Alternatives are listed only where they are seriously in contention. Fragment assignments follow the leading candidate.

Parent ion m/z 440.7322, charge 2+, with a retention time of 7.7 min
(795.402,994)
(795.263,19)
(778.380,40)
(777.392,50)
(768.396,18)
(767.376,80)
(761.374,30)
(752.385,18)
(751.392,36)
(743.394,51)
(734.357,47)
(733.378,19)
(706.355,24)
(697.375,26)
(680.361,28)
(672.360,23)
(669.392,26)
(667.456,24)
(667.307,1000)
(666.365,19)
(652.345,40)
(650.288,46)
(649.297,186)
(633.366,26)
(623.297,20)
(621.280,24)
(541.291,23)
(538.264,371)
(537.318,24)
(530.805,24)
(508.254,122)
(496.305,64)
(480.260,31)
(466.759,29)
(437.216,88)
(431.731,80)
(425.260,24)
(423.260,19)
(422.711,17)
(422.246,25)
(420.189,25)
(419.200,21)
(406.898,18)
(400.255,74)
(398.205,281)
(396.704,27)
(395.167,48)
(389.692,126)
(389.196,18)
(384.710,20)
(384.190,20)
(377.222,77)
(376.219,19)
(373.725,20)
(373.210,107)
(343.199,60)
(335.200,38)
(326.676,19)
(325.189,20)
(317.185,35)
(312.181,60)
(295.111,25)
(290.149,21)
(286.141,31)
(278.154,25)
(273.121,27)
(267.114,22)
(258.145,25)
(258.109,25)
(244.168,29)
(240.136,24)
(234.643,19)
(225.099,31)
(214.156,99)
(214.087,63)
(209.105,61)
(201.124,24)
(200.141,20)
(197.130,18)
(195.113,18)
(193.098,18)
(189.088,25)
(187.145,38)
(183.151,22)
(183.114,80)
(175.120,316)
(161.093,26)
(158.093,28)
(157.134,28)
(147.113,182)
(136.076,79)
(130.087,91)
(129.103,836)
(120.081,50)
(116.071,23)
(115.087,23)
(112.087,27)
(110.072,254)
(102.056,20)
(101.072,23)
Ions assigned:
- 102.06: E immonium
- 110.07: H immonium
- 129.10: y1-H2O
- 130.09: y1-NH3
- 147.11: y1
- 209.11: b2
- 234.64: y4-H2O++
- 258.15: y2-H2O
- 373.21: y3
- 395.17: b4
- 431.73: prec-H2O++
- 480.26: a5
- 508.25: b5
- 672.36: y6
- 706.36: a7
- 734.36: b7
- 743.39: y7
Leading candidate: HADALPEK
Confidence: good, 85%
Other candidates: another sequence or form, speculative, 15%
Modified residues: none
Explained intensity: 26%
Backbone bonds with an ion: 5 of 7
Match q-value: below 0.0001
From protein: Uracil-DNA glycosylase (ung, Q72F22)
Position in protein: 113-120
Taxon: Nitratidesulfovibrio vulgaris
Order taken from the database: D3-A4, P6-E7

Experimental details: The study covers Nitratidesulfovibrio vulgaris str. Hildenborough and Methanococcus maripaludis S2. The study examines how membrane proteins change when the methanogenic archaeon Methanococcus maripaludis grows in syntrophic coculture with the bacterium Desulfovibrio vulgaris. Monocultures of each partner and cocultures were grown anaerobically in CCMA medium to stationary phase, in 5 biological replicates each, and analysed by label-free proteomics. Conditions of this sample: material: whole cells; medium: CCMA medium, anaerobic, 37 °C; time: stationary phase. The proteins were cleaved with trypsin. Data were collected with HCD fragmentation on Orbitrap Exploris 480.